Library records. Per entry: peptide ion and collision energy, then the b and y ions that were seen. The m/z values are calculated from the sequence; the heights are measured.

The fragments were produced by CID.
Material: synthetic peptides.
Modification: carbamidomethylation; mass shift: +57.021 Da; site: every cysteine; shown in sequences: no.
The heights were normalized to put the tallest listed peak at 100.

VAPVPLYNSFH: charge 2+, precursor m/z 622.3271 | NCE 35
171.113:1 (b2)
268.166:2 (b3)
303.145:1 (y2)
367.234:8 (b4)
390.177:1 (y3)
439.214:9 (y7^2+)
464.287:1 (b5)
488.748:1 (y8^2+)
504.220:1 (y4)
537.274:100 (y9^2+)
572.793:2 (y10^2+)
577.371:1 (b6)
667.283:1 (y5)
740.434:1 (b7)
780.367:1 (y6)
854.477:1 (b8)
877.420:51 (y7)
941.509:1 (b9)
976.489:1 (y8)
1073.542:6 (y9)
1088.578:1 (b10)
1144.579:1 (y10)

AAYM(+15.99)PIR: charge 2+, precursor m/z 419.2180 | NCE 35
143.081:4 (b2)
175.119:17 (y1)
266.649:1 (y4^2+)
288.203:37 (y2)
306.145:7 (b3)
348.181:100 (y5^2+)
383.699:11 (y6^2+)
385.256:36 (y3)
453.180:15 (b4)
532.291:25 (y4)
550.233:2 (b5)
663.317:4 (b6)
695.354:22 (y5)
766.392:1 (y6)

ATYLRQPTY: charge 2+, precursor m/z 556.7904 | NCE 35
173.092:4 (b2)
182.081:10 (y1)
283.129:6 (y2)
303.174:1 (b5^2+)
336.155:11 (b3)
367.203:1 (b6^2+)
380.182:62 (y3)
389.216:1 (y6^2+)
415.730:7 (b7^2+)
449.239:14 (b4)
466.253:76 (b8^2+)
470.748:100 (y7^2+)
508.240:20 (y4)
521.272:6 (y8^2+)
605.341:27 (b5)
664.341:53 (y5)
733.399:76 (b6)
777.425:33 (y6)
830.452:1 (b7)
931.500:26 (b8)
940.489:26 (y7)
1041.536:1 (y8)

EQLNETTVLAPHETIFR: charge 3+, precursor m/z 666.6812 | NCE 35
218.139:1 (y3^2+)
258.108:3 (b2)
322.187:1 (y2)
333.184:1 (y5^2+)
371.193:1 (b3)
401.714:32 (y6^2+)
435.271:1 (y3)
450.240:32 (y7^2+)
485.759:100 (y8^2+)
536.319:3 (y4)
542.301:67 (y9^2+)
591.835:26 (y10^2+)
614.278:2 (b5)
642.359:60 (y11^2+)
665.362:1 (y5)
667.341:1 (b12^2+)
715.326:1 (b6)
731.862:1 (b13^2+)
757.404:84 (y13^2+)
782.386:1 (b14^2+)
802.421:2 (y6)
816.373:3 (b7)
838.928:1 (b15^2+)
899.473:15 (y7)
915.442:1 (b8)
934.997:1 (y16^2+)
970.510:6 (y8)
1028.526:2 (b9)
1083.595:4 (y9)
1099.563:1 (b10)
1182.663:1 (y10)
1283.711:1 (y11)
1384.758:1 (y12)

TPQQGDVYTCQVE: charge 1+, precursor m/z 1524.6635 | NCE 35
512.246:1 (b5)
535.218:2 (y4)
627.273:12 (b6)
636.266:4 (y5)
726.342:21 (b7)
799.329:4 (y6)
889.405:21 (b8)
898.398:5 (y7)
990.453:11 (b9)
1013.424:1 (y8)
1070.446:7 (y9)
1150.483:14 (b10)
1198.505:10 (y10)
1278.542:30 (b11)
1326.563:29 (y11)
1377.610:100 (b12)
1423.616:10 (y12)

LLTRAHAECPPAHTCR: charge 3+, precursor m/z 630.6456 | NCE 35
227.175:3 (b2)
242.666:1 (b4^2+)
278.184:2 (b5^2+)
287.132:3 (y4^2+)
328.223:2 (b3)
335.150:3 (y2)
346.714:5 (b6^2+)
371.177:12 (y6^2+)
382.232:9 (b7^2+)
419.703:83 (y7^2+)
436.197:9 (y3)
446.754:17 (b8^2+)
484.324:7 (b4)
499.718:27 (y8^2+)
526.769:65 (b9^2+)
555.361:13 (b5)
564.240:10 (y9^2+)
573.256:43 (y4)
575.295:21 (b10^2+)
599.758:100 (y10^2+)
623.822:10 (b11^2+)
644.293:9 (y5)
659.340:7 (b12^2+)
668.288:6 (y11^2+)
692.420:17 (b6)
727.870:4 (b13^2+)
741.346:36 (y6)
763.457:10 (b7)
778.394:5 (b14^2+)
832.381:18 (y14^2+)
838.399:52 (y7)
858.409:5 (b15^2+)
892.500:21 (b8)
998.430:7 (y8)
1052.531:20 (b9)
1127.472:3 (y9)
1149.583:1 (b10)
1198.509:1 (y10)
1317.673:1 (b12)

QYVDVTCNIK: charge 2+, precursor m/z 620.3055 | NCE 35
260.197:8 (y2)
292.129:6 (b2)
318.163:5 (y5^2+)
367.697:4 (y6^2+)
374.240:7 (y3)
391.198:7 (b3)
425.210:3 (y7^2+)
534.270:25 (y4)
556.276:100 (y9^2+)
605.293:19 (b5)
635.318:7 (y5)
734.387:6 (y6)
849.413:10 (y7)
866.371:6 (b7)
948.482:4 (y8)
980.414:12 (b8)
1093.498:23 (b9)
1111.545:14 (y9)

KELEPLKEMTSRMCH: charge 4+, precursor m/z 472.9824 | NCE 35
156.077:29 (y1)
186.118:1 (b3^2+)
201.755:1 (y4^3+)
224.078:1 (y3^2+)
230.765:3 (y5^3+)
258.145:8 (b2)
264.448:1 (y6^3+)
280.173:1 (b7^3+)
299.166:3 (b5^2+)
302.128:2 (y4^2+)
308.128:3 (y7^3+)
323.187:1 (b8^3+)
351.142:5 (y8^3+)
366.867:7 (b9^3+)
371.229:5 (b3)
393.840:23 (y9^3+)
396.168:12 (y6^2+)
400.550:5 (b10^3+)
419.755:9 (b7^2+)
447.148:3 (y3)
461.688:68 (y7^2+)
481.594:2 (b12^3+)
484.277:12 (b8^2+)
500.271:27 (b4)
506.900:9 (y12^3+)
525.274:8 (b13^3+)
526.210:60 (y8^2+)
544.595:31 (y13^3+)
549.797:9 (b9^2+)
578.618:43 (b14^3+)
587.609:100 (y14^3+)
590.257:98 (y9^2+)
597.324:16 (b5)
600.321:3 (b10^2+)
603.249:6 (y4)
643.837:5 (b11^2+)
690.281:2 (y5)
695.325:85 (y11^2+)
710.408:14 (b6)
759.847:15 (y12^2+)
787.407:2 (b13^2+)
791.329:3 (y6)
816.389:2 (y13^2+)
838.503:1 (b7)
867.423:1 (b14^2+)
922.369:1 (y7)
967.546:1 (b8)
1051.412:1 (y8)
1098.586:1 (b9)
1292.591:1 (y10)

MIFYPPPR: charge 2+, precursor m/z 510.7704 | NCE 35
175.119:1 (y1)
233.642:6 (y4^2+)
245.132:17 (b2)
272.172:6 (y2)
315.174:2 (y5^2+)
369.224:5 (y3)
388.708:11 (y6^2+)
392.200:25 (b3)
445.250:3 (y7^2+)
466.277:100 (y4)
555.264:40 (b4)
629.341:24 (y5)
652.316:7 (b5)
749.369:1 (b6)
776.409:52 (y6)
846.422:1 (b7)
889.493:1 (y7)